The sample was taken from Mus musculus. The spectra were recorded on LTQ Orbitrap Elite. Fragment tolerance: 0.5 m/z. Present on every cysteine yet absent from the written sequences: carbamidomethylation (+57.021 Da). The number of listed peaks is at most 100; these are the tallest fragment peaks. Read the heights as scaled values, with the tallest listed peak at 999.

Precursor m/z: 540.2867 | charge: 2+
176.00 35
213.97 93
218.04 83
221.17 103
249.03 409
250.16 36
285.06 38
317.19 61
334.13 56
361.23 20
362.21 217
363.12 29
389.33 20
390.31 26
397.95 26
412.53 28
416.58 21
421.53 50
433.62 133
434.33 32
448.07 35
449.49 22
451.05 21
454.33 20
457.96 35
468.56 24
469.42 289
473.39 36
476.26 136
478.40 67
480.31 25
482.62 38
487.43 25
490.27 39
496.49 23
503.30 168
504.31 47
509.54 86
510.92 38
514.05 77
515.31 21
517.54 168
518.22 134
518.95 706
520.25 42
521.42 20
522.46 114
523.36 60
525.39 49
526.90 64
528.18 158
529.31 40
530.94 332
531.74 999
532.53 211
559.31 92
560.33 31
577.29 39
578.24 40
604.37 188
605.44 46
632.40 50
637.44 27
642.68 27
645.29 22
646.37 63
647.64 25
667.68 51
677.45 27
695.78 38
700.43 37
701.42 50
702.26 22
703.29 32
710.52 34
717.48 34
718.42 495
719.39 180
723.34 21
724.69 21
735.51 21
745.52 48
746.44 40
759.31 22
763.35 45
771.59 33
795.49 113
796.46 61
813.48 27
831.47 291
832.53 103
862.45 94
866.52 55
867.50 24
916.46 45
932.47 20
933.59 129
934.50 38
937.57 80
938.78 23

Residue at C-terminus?
K (lysine).

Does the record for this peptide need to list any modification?
Yes. Reportable: ammonia loss on the N-terminus.

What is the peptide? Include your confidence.
  (-17.03)-QHINTWVAK: confident, 99%

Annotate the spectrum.
218.04 y2; 221.17 a2; 249.03 b2; 317.19 y3; 334.13 a3; 362.21 b3; 363.12 b3 13C; 476.26 b4; 503.30 y4; 504.31 y4 13C; 531.74 precursor-H2O++; 559.31 b5-H2O; 577.29 b5; 604.37 y5; 605.44 y5 13C; 700.43 y6-H2O; 701.42 y6-NH3; 702.26 y6-NH3 13C; 718.42 y6; 719.39 y6 13C; 763.35 b6; 813.48 y7-H2O; 831.47 y7; 832.53 y7 13C; 862.45 b7; 916.46 b8-NH3; 933.59 b8; 934.50 b8 13C